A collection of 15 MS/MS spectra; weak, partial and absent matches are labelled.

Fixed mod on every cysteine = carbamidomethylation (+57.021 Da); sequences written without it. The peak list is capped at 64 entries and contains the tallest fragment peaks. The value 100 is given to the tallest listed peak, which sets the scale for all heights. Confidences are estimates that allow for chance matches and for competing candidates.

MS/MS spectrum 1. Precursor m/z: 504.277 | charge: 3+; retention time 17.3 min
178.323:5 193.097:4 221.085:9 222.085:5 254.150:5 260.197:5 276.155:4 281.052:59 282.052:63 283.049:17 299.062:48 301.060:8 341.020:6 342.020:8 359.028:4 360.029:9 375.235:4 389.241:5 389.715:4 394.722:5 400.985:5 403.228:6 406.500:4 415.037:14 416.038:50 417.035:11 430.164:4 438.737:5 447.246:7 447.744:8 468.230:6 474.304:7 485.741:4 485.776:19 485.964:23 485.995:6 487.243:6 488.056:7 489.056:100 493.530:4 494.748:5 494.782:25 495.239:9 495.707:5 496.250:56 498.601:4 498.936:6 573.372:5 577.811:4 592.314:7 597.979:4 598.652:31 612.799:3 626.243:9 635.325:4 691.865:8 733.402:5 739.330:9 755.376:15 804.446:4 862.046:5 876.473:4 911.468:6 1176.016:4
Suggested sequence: KLDVHNACVVVTR
Match confidence: 90%
Chemical formula: C64H111N21O19S
Matched intensity: 7%
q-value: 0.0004
Neutral mass: 1509.809 Da
Peak annotations:
178.323 5 none
193.097 4 none
221.085 9 none
222.085 5 none
254.150 5 none
260.197 5 none
276.155 4 none
281.052 59 none
282.052 63 none
283.049 17 none
299.062 48 none
301.060 8 none
341.020 6 none
342.020 8 none
359.028 4 none
360.029 9 none
375.235 4 y3+
389.241 5 none
389.715 4 b7++
394.722 5 none
400.985 5 none
403.228 6 none
406.500 4 none
415.037 14 none
416.038 50 none
417.035 11 none
430.164 4 none
438.737 5 none
447.246 7 none
447.744 8 none
468.230 6 none
474.304 7 y4+
485.741 4 none
485.776 19 none
485.964 23 none
485.995 6 none
487.243 6 none
488.056 7 none
489.056 100 none
493.530 4 none
494.748 5 none
494.782 25 none
495.239 9 none
495.707 5 none
496.250 56 none
498.601 4 parent-NH3+++
498.936 6 parent-NH3+++ isotope
573.372 5 y5+
577.811 4 y10++
592.314 7 none
597.979 4 none
598.652 31 none
612.799 3 none
626.243 9 none
635.325 4 y11++
691.865 8 y12++
733.402 5 y6+
739.330 9 none
755.376 15 none
804.446 4 y7+
862.046 5 none
876.473 4 none
911.468 6 none
1176.016 4 none

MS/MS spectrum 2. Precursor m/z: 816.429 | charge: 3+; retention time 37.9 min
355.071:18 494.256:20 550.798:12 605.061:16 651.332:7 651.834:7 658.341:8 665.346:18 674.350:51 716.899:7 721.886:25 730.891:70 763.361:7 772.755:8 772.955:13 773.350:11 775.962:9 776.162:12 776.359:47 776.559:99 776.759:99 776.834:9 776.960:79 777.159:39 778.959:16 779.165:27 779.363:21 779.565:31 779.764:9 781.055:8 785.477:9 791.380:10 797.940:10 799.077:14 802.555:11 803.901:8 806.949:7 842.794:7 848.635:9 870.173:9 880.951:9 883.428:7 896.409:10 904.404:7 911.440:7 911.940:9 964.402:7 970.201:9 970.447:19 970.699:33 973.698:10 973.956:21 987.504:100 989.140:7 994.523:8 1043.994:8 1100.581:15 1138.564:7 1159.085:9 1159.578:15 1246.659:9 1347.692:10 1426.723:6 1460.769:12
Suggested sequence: IGHTGTLDPEVAGVLPVCIGNATR
Match confidence: 60%
Runners-up: none of these 40%
Neutral mass: 2446.265 Da
Peak annotations:
355.071 18 none
494.256 20 y9++
550.798 12 y10++
605.061 16 none
651.332 7 none
651.834 7 none
658.341 8 none
665.346 18 b14-H2O++
674.350 51 b14++
716.899 7 none
721.886 25 b15-H2O++
730.891 70 b15++
763.361 7 none
772.755 8 none
772.955 13 none
773.350 11 none
775.962 9 none
776.162 12 none
776.359 47 none
776.559 99 none
776.759 99 none
776.834 9 none
776.960 79 none
777.159 39 none
778.959 16 none
779.165 27 none
779.363 21 none
779.565 31 none
779.764 9 none
781.055 8 none
785.477 9 none
791.380 10 y7+
797.940 10 none
799.077 14 none
802.555 11 none
803.901 8 none
806.949 7 none
842.794 7 none
848.635 9 none
870.173 9 none
880.951 9 none
883.428 7 none
896.409 10 none
904.404 7 none
911.440 7 none
911.940 9 none
964.402 7 none
970.201 9 none
970.447 19 none
970.699 33 none
973.698 10 none
973.956 21 none
987.504 100 y9+
989.140 7 none
994.523 8 none
1043.994 8 none
1100.581 15 y10+
1138.564 7 none
1159.085 9 y23-NH3++
1159.578 15 y23-NH3++ isotope
1246.659 9 none
1347.692 10 b14+
1426.723 6 none
1460.769 12 b15+

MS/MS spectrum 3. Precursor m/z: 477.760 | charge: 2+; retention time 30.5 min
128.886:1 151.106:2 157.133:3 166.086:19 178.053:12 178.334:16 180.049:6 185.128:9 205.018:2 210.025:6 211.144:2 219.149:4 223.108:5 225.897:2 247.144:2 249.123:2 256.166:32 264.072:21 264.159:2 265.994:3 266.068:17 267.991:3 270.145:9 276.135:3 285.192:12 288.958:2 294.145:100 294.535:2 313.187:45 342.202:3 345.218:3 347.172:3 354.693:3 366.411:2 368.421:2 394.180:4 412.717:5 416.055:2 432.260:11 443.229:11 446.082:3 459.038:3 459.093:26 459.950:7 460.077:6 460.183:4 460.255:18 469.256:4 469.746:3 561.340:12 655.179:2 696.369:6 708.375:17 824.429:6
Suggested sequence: FVM[Oxidation]PIFGK
Match confidence: 80%
Runners-up: none of these 20%
Neutral mass: 953.505 Da
Peak annotations:
128.886 1 none
151.106 2 none
157.133 3 none
166.086 19 none
178.053 12 none
178.334 16 none
180.049 6 none
185.128 9 none
205.018 2 none
210.025 6 none
211.144 2 none
219.149 4 a2+
223.108 5 none
225.897 2 none
247.144 2 b2+
249.123 2 none
256.166 32 none
264.072 21 none
264.159 2 none
265.994 3 none
266.068 17 none
267.991 3 none
270.145 9 none
276.135 3 none
285.192 12 none
288.958 2 none
294.145 100 none
294.535 2 none
313.187 45 none
342.202 3 none
345.218 3 none
347.172 3 none
354.693 3 y6++
366.411 2 none
368.421 2 none
394.180 4 b3+
412.717 5 none
416.055 2 none
432.260 11 none
443.229 11 none
446.082 3 none
459.038 3 none
459.093 26 none
459.950 7 none
460.077 6 none
460.183 4 none
460.255 18 none
469.256 4 none
469.746 3 none
561.340 12 y5+
655.179 2 none
696.369 6 none
708.375 17 y6+
824.429 6 none

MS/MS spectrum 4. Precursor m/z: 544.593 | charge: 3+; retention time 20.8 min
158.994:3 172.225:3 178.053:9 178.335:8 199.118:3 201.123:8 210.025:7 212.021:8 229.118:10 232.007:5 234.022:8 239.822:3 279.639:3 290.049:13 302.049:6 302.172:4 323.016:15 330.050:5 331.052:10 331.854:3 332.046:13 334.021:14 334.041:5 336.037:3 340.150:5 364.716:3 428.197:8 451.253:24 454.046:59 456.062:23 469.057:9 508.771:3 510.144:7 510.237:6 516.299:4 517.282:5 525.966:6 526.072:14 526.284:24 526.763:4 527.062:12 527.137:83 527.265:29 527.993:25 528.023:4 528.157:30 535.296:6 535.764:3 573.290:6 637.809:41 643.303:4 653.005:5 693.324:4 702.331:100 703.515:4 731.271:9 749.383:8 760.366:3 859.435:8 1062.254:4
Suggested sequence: DLEEEDPKEIEASK
Match confidence: 90%
Chemical formula: C68H110N16O30
Matched intensity: 28%
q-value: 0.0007
Protein: Succinate--CoA ligase [ADP-forming] subunit beta (sucC, P66871)
Position in protein: 234-247
Taxon: Staphylococcus aureus
Neutral mass: 1630.757 Da
Peak annotations:
158.994 3 none
172.225 3 none
178.053 9 none
178.335 8 none
199.118 3 none
201.123 8 a2+
210.025 7 none
212.021 8 none
229.118 10 b2+
232.007 5 none
234.022 8 none
239.822 3 none
279.639 3 none
290.049 13 none
302.049 6 none
302.172 4 none
323.016 15 none
330.050 5 none
331.052 10 none
331.854 3 none
332.046 13 none
334.021 14 none
334.041 5 none
336.037 3 none
340.150 5 b3-H2O+
364.716 3 none
428.197 8 none
451.253 24 y8++
454.046 59 none
456.062 23 none
469.057 9 none
508.771 3 y9++
510.144 7 none
510.237 6 none
516.299 4 none
517.282 5 none
525.966 6 none
526.072 14 none
526.284 24 none
526.763 4 none
527.062 12 none
527.137 83 none
527.265 29 none
527.993 25 none
528.023 4 none
528.157 30 none
535.296 6 none
535.764 3 none
573.290 6 y10++
637.809 41 y11++
643.303 4 none
653.005 5 none
693.324 4 y12-H2O++
702.331 100 y12++
703.515 4 none
731.271 9 b6+
749.383 8 none
760.366 3 none
859.435 8 none
1062.254 4 none

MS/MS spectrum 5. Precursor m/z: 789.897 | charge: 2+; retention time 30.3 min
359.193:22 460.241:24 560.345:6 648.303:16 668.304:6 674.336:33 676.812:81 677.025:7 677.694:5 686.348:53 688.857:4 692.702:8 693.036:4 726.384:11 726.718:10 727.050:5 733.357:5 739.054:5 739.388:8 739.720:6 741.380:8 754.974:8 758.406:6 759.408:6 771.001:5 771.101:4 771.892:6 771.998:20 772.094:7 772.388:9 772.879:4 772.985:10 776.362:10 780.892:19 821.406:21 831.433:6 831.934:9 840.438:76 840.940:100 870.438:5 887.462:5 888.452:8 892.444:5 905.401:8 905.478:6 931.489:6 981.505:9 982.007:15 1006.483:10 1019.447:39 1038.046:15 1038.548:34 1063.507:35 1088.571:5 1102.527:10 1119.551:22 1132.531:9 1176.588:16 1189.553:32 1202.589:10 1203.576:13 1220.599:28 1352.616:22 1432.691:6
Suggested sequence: ILYGLNEQGMTPDK
Match confidence: 99%
Chemical formula: C69H111N17O23S
Matched intensity: 38%
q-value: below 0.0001
Neutral mass: 1577.779 Da
Peak annotations:
359.193 22 y3+
460.241 24 y4+
560.345 6 b5+
648.303 16 y6+
668.304 6 y12-NH3++
674.336 33 none
676.812 81 y12++
677.025 7 none
677.694 5 none
686.348 53 none
688.857 4 none
692.702 8 none
693.036 4 none
726.384 11 none
726.718 10 none
727.050 5 none
733.357 5 y13++
739.054 5 none
739.388 8 none
739.720 6 none
741.380 8 none
754.974 8 none
758.406 6 none
759.408 6 none
771.001 5 none
771.101 4 none
771.892 6 none
771.998 20 none
772.094 7 none
772.388 9 none
772.879 4 none
772.985 10 none
776.362 10 y7+
780.892 19 parent-H2O++
821.406 21 none
831.433 6 none
831.934 9 none
840.438 76 none
840.940 100 none
870.438 5 none
887.462 5 none
888.452 8 none
892.444 5 none
905.401 8 y8+
905.478 6 none
931.489 6 b8+
981.505 9 none
982.007 15 none
1006.483 10 none
1019.447 39 y9+
1038.046 15 none
1038.548 34 none
1063.507 35 none
1088.571 5 none
1102.527 10 b10-NH3+
1119.551 22 b10+
1132.531 9 y10+
1176.588 16 none
1189.553 32 y11+
1202.589 10 b11-H2O+
1203.576 13 b11-NH3+
1220.599 28 b11+
1352.616 22 y12+
1432.691 6 b13+

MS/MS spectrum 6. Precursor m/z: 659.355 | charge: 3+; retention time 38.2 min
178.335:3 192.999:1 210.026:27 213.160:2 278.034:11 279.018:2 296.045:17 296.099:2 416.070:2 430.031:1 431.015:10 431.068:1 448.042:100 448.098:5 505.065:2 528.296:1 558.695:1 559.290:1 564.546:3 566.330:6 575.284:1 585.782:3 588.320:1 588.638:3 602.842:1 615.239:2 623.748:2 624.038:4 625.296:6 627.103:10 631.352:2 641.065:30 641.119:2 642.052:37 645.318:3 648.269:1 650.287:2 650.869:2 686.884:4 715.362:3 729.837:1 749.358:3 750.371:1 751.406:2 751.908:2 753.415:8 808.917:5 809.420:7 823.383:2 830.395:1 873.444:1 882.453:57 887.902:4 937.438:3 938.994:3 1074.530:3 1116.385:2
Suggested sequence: VLFDEGFIALRPSGTEPK
Match confidence: 90%
Chemical formula: C91H142N22O27
Matched intensity: 22%
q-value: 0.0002
Protein: Phosphoglucomutase (pgcA, Q99RE2)
Position in protein: 510-527
Taxon: Staphylococcus aureus
Neutral mass: 1975.043 Da
Peak annotations:
178.335 3 none
192.999 1 none
210.026 27 none
213.160 2 b2+
278.034 11 none
279.018 2 none
296.045 17 none
296.099 2 none
416.070 2 none
430.031 1 none
431.015 10 none
431.068 1 none
448.042 100 none
448.098 5 none
505.065 2 none
528.296 1 y10++
558.695 1 none
559.290 1 none
564.546 3 none
566.330 6 none
575.284 1 none
585.782 3 none
588.320 1 none
588.638 3 y16+++
602.842 1 none
615.239 2 none
623.748 2 none
624.038 4 none
625.296 6 none
627.103 10 none
631.352 2 b11++
641.065 30 none
641.119 2 none
642.052 37 none
645.318 3 none
648.269 1 none
650.287 2 none
650.869 2 none
686.884 4 y13++
715.362 3 y7+
729.837 1 none
749.358 3 none
750.371 1 none
751.406 2 y14++
751.908 2 b14++
753.415 8 none
808.917 5 y15++
809.420 7 y15++ isotope
823.383 2 none
830.395 1 none
873.444 1 y16-H2O++
882.453 57 y16++
887.902 4 none
937.438 3 none
938.994 3 y17++
1074.530 3 none
1116.385 2 none

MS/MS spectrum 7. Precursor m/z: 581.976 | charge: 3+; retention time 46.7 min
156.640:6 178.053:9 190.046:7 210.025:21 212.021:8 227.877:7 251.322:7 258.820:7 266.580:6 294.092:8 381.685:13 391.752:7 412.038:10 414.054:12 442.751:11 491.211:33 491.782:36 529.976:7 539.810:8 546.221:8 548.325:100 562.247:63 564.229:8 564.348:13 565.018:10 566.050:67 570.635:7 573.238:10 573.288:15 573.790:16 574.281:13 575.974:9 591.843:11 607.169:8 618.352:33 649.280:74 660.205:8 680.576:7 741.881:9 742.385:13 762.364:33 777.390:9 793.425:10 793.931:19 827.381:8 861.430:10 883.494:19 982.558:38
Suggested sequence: SALNALELAVLSADNDK
Match confidence: 90%
Chemical formula: C74H126N20O28
Matched intensity: 37%
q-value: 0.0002
Neutral mass: 1742.906 Da
Peak annotations:
156.640 6 none
178.053 9 none
190.046 7 none
210.025 21 none
212.021 8 none
227.877 7 none
251.322 7 none
258.820 7 none
266.580 6 none
294.092 8 none
381.685 13 y7++
391.752 7 none
412.038 10 none
414.054 12 none
442.751 11 none
491.211 33 y4+
491.782 36 none
529.976 7 none
539.810 8 none
546.221 8 none
548.325 100 none
562.247 63 y5+
564.229 8 none
564.348 13 none
565.018 10 none
566.050 67 none
570.635 7 none
573.238 10 none
573.288 15 none
573.790 16 none
574.281 13 none
575.974 9 parent-H2O+++
591.843 11 none
607.169 8 none
618.352 33 none
649.280 74 y6+
660.205 8 none
680.576 7 none
741.881 9 none
742.385 13 none
762.364 33 y7+
777.390 9 none
793.425 10 y15++
793.931 19 y15++ isotope
827.381 8 none
861.430 10 y8+
883.494 19 b9+
982.558 38 b10+

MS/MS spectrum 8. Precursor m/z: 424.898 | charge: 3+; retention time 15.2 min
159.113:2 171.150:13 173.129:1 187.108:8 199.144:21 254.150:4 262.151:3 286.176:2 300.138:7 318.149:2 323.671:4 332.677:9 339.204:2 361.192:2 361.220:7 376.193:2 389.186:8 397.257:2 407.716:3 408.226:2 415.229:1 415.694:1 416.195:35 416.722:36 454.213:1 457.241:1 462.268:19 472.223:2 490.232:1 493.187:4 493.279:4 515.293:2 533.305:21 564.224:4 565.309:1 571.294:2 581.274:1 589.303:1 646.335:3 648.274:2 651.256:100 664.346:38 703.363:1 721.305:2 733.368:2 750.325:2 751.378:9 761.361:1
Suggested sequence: KAQELDELQAK
Match confidence: 60%
Runners-up: none of these 40%
Neutral mass: 1271.672 Da
Peak annotations:
159.113 2 none
171.150 13 none
173.129 1 none
187.108 8 none
199.144 21 none
254.150 4 none
262.151 3 none
286.176 2 none
300.138 7 none
318.149 2 none
323.671 4 none
332.677 9 none
339.204 2 none
361.192 2 none
361.220 7 none
376.193 2 none
389.186 8 none
397.257 2 none
407.716 3 none
408.226 2 none
415.229 1 none
415.694 1 none
416.195 35 none
416.722 36 none
454.213 1 none
457.241 1 b4+
462.268 19 none
472.223 2 none
490.232 1 none
493.187 4 none
493.279 4 none
515.293 2 none
533.305 21 none
564.224 4 none
565.309 1 none
571.294 2 none
581.274 1 none
589.303 1 none
646.335 3 none
648.274 2 none
651.256 100 none
664.346 38 none
703.363 1 y6+
721.305 2 none
733.368 2 none
750.325 2 none
751.378 9 none
761.361 1 none

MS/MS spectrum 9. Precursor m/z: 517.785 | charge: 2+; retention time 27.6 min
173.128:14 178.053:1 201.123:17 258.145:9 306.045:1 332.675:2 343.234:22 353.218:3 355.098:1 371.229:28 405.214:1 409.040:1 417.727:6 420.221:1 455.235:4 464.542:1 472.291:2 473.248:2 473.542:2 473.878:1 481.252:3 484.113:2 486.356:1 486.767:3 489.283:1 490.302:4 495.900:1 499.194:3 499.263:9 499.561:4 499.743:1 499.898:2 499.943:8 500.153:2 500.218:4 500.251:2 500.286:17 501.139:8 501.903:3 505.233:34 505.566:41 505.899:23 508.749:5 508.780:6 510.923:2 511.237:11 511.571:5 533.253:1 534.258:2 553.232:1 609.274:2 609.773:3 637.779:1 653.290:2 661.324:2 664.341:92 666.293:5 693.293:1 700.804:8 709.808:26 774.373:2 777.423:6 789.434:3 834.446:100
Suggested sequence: TVGIFPTGSR
Match confidence: 90%
Chemical formula: C46H75N13O14
Matched intensity: 57%
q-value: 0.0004
Neutral mass: 1033.555 Da
Peak annotations:
173.128 14 a2+
178.053 1 none
201.123 17 b2+
258.145 9 b3+
306.045 1 none
332.675 2 y6++
343.234 22 a4+
353.218 3 b4-H2O+
355.098 1 none
371.229 28 b4+
405.214 1 none
409.040 1 none
417.727 6 y8++
420.221 1 y4+
455.235 4 none
464.542 1 none
472.291 2 none
473.248 2 none
473.542 2 none
473.878 1 none
481.252 3 none
484.113 2 none
486.356 1 none
486.767 3 none
489.283 1 none
490.302 4 none
495.900 1 none
499.194 3 none
499.263 9 y5-H2O+
499.561 4 none
499.743 1 none
499.898 2 none
499.943 8 none
500.153 2 none
500.218 4 none
500.251 2 y5-NH3+
500.286 17 b5-H2O+
501.139 8 none
501.903 3 none
505.233 34 none
505.566 41 none
505.899 23 none
508.749 5 none
508.780 6 parent-H2O++
510.923 2 none
511.237 11 none
511.571 5 none
533.253 1 none
534.258 2 none
553.232 1 none
609.274 2 none
609.773 3 none
637.779 1 none
653.290 2 none
661.324 2 none
664.341 92 y6+
666.293 5 none
693.293 1 none
700.804 8 none
709.808 26 none
774.373 2 none
777.423 6 y7+
789.434 3 none
834.446 100 y8+

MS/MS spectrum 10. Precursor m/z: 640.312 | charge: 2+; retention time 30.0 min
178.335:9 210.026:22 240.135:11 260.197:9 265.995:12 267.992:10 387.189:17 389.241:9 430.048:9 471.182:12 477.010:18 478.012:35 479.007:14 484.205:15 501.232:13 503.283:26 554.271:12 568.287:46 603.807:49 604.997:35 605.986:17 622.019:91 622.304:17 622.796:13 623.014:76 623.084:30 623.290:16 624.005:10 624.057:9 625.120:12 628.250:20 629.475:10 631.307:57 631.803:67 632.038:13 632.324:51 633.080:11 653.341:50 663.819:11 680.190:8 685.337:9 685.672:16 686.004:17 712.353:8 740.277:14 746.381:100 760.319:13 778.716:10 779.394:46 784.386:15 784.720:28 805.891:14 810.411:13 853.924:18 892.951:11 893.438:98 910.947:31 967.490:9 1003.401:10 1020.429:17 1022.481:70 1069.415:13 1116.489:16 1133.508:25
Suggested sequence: GSIENFENELK
Match confidence: 99%
Chemical formula: C55H86N14O21
Matched intensity: 39%
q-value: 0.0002
Neutral mass: 1278.609 Da
Peak annotations:
178.335 9 none
210.026 22 none
240.135 11 b3-H2O+
260.197 9 y2+
265.995 12 none
267.992 10 none
387.189 17 b4+
389.241 9 y3+
430.048 9 none
471.182 12 none
477.010 18 none
478.012 35 none
479.007 14 none
484.205 15 b5-NH3+
501.232 13 b5+
503.283 26 y4+
554.271 12 none
568.287 46 y9++
603.807 49 none
604.997 35 none
605.986 17 none
622.019 91 none
622.304 17 none
622.796 13 none
623.014 76 none
623.084 30 none
623.290 16 none
624.005 10 none
624.057 9 none
625.120 12 none
628.250 20 none
629.475 10 none
631.307 57 parent-H2O++
631.803 67 parent-NH3++
632.038 13 none
632.324 51 y5+
633.080 11 none
653.341 50 none
663.819 11 none
680.190 8 none
685.337 9 none
685.672 16 none
686.004 17 none
712.353 8 none
740.277 14 none
746.381 100 none
760.319 13 b7-NH3+
778.716 10 none
779.394 46 y6+
784.386 15 none
784.720 28 none
805.891 14 none
810.411 13 none
853.924 18 none
892.951 11 none
893.438 98 y7+
910.947 31 none
967.490 9 none
1003.401 10 b9-NH3+
1020.429 17 b9+
1022.481 70 y8+
1069.415 13 none
1116.489 16 b10-NH3+
1133.508 25 b10+

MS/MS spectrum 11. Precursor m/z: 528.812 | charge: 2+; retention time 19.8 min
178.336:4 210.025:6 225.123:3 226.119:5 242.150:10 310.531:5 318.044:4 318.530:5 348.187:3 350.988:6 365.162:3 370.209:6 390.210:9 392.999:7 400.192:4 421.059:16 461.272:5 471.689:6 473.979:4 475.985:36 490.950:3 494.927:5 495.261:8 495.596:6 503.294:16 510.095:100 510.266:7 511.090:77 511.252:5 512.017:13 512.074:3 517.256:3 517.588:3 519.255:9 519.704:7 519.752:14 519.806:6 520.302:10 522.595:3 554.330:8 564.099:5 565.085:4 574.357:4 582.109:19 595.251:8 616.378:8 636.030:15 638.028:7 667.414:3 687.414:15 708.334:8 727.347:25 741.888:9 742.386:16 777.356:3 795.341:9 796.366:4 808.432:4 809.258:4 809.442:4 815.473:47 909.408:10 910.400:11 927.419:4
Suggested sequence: IQQAILNTR
Match confidence: 99%
Chemical formula: C45H81N15O14
Matched intensity: 20%
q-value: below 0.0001
Neutral mass: 1055.609 Da
Peak annotations:
178.336 4 none
210.025 6 none
225.123 3 b2-NH3+
226.119 5 none
242.150 10 b2+
310.531 5 none
318.044 4 none
318.530 5 none
348.187 3 none
350.988 6 none
365.162 3 none
370.209 6 b3+
390.210 9 y3+
392.999 7 none
400.192 4 none
421.059 16 none
461.272 5 none
471.689 6 none
473.979 4 none
475.985 36 none
490.950 3 none
494.927 5 none
495.261 8 none
495.596 6 none
503.294 16 y4+
510.095 100 none
510.266 7 none
511.090 77 none
511.252 5 none
512.017 13 none
512.074 3 none
517.256 3 none
517.588 3 none
519.255 9 none
519.704 7 none
519.752 14 none
519.806 6 parent-H2O++
520.302 10 parent-NH3++
522.595 3 none
554.330 8 b5+
564.099 5 none
565.085 4 none
574.357 4 none
582.109 19 none
595.251 8 none
616.378 8 y5+
636.030 15 none
638.028 7 none
667.414 3 b6+
687.414 15 y6+
708.334 8 none
727.347 25 none
741.888 9 none
742.386 16 none
777.356 3 none
795.341 9 none
796.366 4 none
808.432 4 none
809.258 4 none
809.442 4 none
815.473 47 y7+
909.408 10 none
910.400 11 none
927.419 4 none

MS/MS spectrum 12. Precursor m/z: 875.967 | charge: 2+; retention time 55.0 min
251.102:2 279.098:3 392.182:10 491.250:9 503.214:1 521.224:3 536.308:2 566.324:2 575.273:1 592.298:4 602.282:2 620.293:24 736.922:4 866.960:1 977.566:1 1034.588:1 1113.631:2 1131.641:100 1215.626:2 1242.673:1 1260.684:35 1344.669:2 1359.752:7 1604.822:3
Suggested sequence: DYLVEPGTNLLEFIK
Match confidence: 99%
Chemical formula: C82H127N17O25
Matched intensity: 97%
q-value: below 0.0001
Protein: Putative formate dehydrogenase SAV2309 (SAV2309, Q931G2)
Position in protein: 13-27
Taxon: Staphylococcus aureus
Neutral mass: 1749.919 Da
Peak annotations:
251.102 2 a2+
279.098 3 b2+
392.182 10 b3+
491.250 9 b4+
503.214 1 none
521.224 3 none
536.308 2 y4+
566.324 2 y10++
575.273 1 none
592.298 4 a5+
602.282 2 b5-H2O+
620.293 24 b5+
736.922 4 y13++
866.960 1 parent-H2O++
977.566 1 y8+
1034.588 1 y9+
1113.631 2 y10-H2O+
1131.641 100 y10+
1215.626 2 b11+
1242.673 1 y11-H2O+
1260.684 35 y11+
1344.669 2 b12+
1359.752 7 y12+
1604.822 3 b14+

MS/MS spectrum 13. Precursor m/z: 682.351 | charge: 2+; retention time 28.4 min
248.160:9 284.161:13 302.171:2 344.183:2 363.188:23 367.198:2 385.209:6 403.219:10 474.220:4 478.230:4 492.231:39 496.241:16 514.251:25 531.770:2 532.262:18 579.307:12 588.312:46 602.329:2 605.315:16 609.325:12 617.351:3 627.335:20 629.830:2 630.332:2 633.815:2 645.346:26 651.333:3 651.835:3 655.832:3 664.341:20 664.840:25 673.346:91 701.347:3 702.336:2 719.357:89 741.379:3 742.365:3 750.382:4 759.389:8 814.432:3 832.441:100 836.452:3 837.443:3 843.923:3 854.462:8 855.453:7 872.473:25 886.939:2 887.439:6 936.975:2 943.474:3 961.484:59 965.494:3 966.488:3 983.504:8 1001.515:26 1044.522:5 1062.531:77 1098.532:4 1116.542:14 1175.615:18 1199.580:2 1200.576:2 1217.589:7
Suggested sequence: STLTEINIEDTK
Match confidence: 99%
Chemical formula: C57H98N14O24
Matched intensity: 87%
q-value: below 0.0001
Neutral mass: 1362.687 Da
Peak annotations:
248.160 9 y2+
284.161 13 b3-H2O+
302.171 2 b3+
344.183 2 int LTE
363.188 23 y3+
367.198 2 none
385.209 6 b4-H2O+
403.219 10 b4+
474.220 4 y4-H2O+
478.230 4 none
492.231 39 y4+
496.241 16 none
514.251 25 b5-H2O+
531.770 2 y9++
532.262 18 b5+
579.307 12 y10-H2O++
588.312 46 y10++
602.329 2 none
605.315 16 y5+
609.325 12 none
617.351 3 a6+
627.335 20 b6-H2O+
629.830 2 y11-H2O++
630.332 2 y11-H2O++ isotope
633.815 2 none
645.346 26 b6+
651.333 3 none
651.835 3 none
655.832 3 none
664.341 20 none
664.840 25 none
673.346 91 parent-H2O++
701.347 3 y6-H2O+
702.336 2 y6-NH3+
719.357 89 y6+
741.379 3 b7-H2O+
742.365 3 b7-NH3+
750.382 4 none
759.389 8 b7+
814.432 3 y7-H2O+
832.441 100 y7+
836.452 3 none
837.443 3 none
843.923 3 none
854.462 8 b8-H2O+
855.453 7 b8-NH3+
872.473 25 b8+
886.939 2 none
887.439 6 none
936.975 2 none
943.474 3 y8-H2O+
961.484 59 y8+
965.494 3 none
966.488 3 none
983.504 8 b9-H2O+
1001.515 26 b9+
1044.522 5 y9-H2O+
1062.531 77 y9+
1098.532 4 b10-H2O+
1116.542 14 b10+
1175.615 18 y10+
1199.580 2 b11-H2O+
1200.576 2 b11-H2O+ isotope
1217.589 7 b11+

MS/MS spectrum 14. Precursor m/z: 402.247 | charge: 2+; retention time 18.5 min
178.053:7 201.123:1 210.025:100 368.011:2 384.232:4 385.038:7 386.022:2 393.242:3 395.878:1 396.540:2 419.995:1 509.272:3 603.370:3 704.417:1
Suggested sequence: VTELLTK
Match confidence: 90%
Chemical formula: C36H66N8O12
Matched intensity: 7%
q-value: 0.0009
Neutral mass: 802.479 Da
Peak annotations:
178.053 7 none
201.123 1 b2+
210.025 100 none
368.011 2 none
384.232 4 none
385.038 7 none
386.022 2 none
393.242 3 parent-H2O++
395.878 1 none
396.540 2 none
419.995 1 none
509.272 3 none
603.370 3 y5+
704.417 1 y6+

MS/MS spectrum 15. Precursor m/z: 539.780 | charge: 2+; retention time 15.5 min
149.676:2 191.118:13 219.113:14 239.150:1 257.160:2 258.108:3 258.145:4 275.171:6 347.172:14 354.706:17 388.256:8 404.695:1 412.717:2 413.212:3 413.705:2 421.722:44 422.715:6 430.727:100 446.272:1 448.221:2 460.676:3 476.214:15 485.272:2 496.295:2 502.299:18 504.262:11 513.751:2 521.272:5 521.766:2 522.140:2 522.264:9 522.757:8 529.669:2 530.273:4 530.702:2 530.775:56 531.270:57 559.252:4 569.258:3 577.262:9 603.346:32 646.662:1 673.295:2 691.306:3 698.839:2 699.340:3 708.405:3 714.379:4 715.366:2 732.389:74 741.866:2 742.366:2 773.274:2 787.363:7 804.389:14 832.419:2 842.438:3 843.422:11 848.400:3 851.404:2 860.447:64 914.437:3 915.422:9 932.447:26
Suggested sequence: AFQETNLQK
Match confidence: 99%
Chemical formula: C47H75N13O16
Matched intensity: 86%
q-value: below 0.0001
Neutral mass: 1077.545 Da
Peak annotations:
149.676 2 none
191.118 13 a2+
219.113 14 b2+
239.150 1 none
257.160 2 y2-H2O+
258.108 3 int QE
258.145 4 y2-NH3+
275.171 6 y2+
347.172 14 b3+
354.706 17 none
388.256 8 y3+
404.695 1 none
412.717 2 none
413.212 3 none
413.705 2 none
421.722 44 y7-H2O++
422.715 6 none
430.727 100 y7++
446.272 1 none
448.221 2 a4+
460.676 3 none
476.214 15 b4+
485.272 2 y4-NH3+
496.295 2 none
502.299 18 y4+
504.262 11 y8++
513.751 2 none
521.272 5 none
521.766 2 none
522.140 2 none
522.264 9 none
522.757 8 none
529.669 2 none
530.273 4 none
530.702 2 none
530.775 56 parent-H2O++
531.270 57 parent-NH3++
559.252 4 b5-H2O+
569.258 3 none
577.262 9 b5+
603.346 32 y5+
646.662 1 none
673.295 2 b6-H2O+
691.306 3 b6+
698.839 2 none
699.340 3 none
708.405 3 none
714.379 4 y6-H2O+
715.366 2 y6-NH3+
732.389 74 y6+
741.866 2 none
742.366 2 none
773.274 2 none
787.363 7 b7-NH3+
804.389 14 b7+
832.419 2 none
842.438 3 y7-H2O+
843.422 11 y7-NH3+
848.400 3 none
851.404 2 none
860.447 64 y7+
914.437 3 b8-H2O+
915.422 9 b8-NH3+
932.447 26 b8+

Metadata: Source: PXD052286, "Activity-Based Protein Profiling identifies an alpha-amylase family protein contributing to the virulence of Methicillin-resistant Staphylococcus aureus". Source organism: Staphylococcus aureus. Experimental condition: strain: USA300 JE2; material: cells; medium: tryptic soy agar with 100 mM MgCl2; time: 24 h growth; extract: streptavidin enrichment of probe-labelled proteins. Proteins were proteolysed with trypsin. Fragmentation by CID; spectra measured on LTQ Orbitrap.